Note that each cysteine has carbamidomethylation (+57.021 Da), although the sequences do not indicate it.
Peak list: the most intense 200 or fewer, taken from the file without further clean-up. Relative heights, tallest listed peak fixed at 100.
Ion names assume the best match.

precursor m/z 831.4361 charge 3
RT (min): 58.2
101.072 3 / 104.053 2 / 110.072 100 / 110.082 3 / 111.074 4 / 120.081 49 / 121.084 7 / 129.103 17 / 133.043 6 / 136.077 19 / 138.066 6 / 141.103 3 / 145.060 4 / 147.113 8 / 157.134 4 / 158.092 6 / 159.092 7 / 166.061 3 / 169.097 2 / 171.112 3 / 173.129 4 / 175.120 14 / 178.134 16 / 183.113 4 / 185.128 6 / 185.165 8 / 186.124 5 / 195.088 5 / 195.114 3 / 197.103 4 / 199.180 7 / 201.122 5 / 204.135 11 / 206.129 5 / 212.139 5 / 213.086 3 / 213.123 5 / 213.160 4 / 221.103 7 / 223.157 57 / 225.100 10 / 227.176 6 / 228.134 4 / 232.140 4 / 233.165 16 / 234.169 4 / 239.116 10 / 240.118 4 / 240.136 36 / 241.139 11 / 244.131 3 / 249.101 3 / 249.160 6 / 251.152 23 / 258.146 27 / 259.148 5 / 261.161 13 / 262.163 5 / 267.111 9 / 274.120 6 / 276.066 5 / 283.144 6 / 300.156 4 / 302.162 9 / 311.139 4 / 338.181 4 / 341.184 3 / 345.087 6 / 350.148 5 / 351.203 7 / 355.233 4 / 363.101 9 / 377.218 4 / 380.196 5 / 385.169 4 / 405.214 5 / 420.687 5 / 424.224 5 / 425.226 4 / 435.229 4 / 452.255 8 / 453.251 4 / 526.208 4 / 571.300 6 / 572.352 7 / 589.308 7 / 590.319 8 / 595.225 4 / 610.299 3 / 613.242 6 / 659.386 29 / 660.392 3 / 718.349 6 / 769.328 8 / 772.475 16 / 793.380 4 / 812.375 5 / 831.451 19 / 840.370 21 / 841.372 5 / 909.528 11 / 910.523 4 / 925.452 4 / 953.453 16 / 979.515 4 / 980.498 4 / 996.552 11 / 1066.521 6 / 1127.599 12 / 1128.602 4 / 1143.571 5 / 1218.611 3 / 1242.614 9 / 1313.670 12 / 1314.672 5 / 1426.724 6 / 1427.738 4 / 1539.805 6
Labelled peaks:
ion	m/z
y1 +R	175.12
y2 +G	232.14
y6	572.35
y7 +S	659.39
y8 +I	772.48
y9 +H	909.53
y10 +S	996.55
y11 +M	1127.60
y12 +D	1242.61
y13 +A	1313.67
y14 +L	1426.72
b2 +HI	251.15
b4 +CD	526.21
b5 +S	613.24
b7 +VG	769.33
b7^2	385.17
b8 +A	840.37
b8^2	420.69
b9 +I	953.45
b10 +L	1066.52
b11^2 +L	590.32
y1-17	158.09
y10-17	979.52
b5-18	595.23
a2	223.16
a8	812.38
a9	925.45
internal-SG	145.06
internal-AI-28	157.13
internal-GL	171.11
internal-IS-28	173.13
internal-IS-18	183.11
internal-AI	185.13
internal-LV-28	185.17
internal-SH-28	197.10
internal-IL-28	199.18
internal-IS	201.12
internal-LV	213.16
internal-SH	225.10
internal-IL	227.18
internal-VGA	228.13
internal-ISG-18	240.14
internal-SVG	244.13
internal-ISG	258.15
internal-IC	274.12
internal-CD	276.07
internal-LAD	300.16
internal-SHI	338.18
internal-GAIL	355.23
imm(M)	104.05
imm(H)	110.07
imm(C(cam))	133.04
imm(H) M+1	111.07
internal-ISG-18 M+1	241.14
internal-ISG M+1	259.15
y7 M+1	660.39
b8 M+1	841.37
y9 M+1	910.52
y11 M+1	1128.60
y13 M+1	1314.67
y14 M+1	1427.74
Rank 1: HICDSVGAILLADMSHISGLVAGR - 0.99
Modified residues: only the fixed ones
Formula: C106H178N32O33S2
Precursor error: +7.6 ppm
Intensity explained: 60%
Bonds covered: 17 of 23
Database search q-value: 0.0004
Precursor neutral mass: 2491.286 Da
Stretches of unproven order: H1-I2, C3-D4, V6-G7, G19-A22

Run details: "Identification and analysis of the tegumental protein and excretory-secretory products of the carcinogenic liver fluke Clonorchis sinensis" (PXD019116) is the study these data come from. Species listed for the study: Rattus norvegicus and Clonorchis sinensis. Conditions of this sample: time: adult stage. For digestion, trypsin was used. Which instrument? LTQ Orbitrap Elite.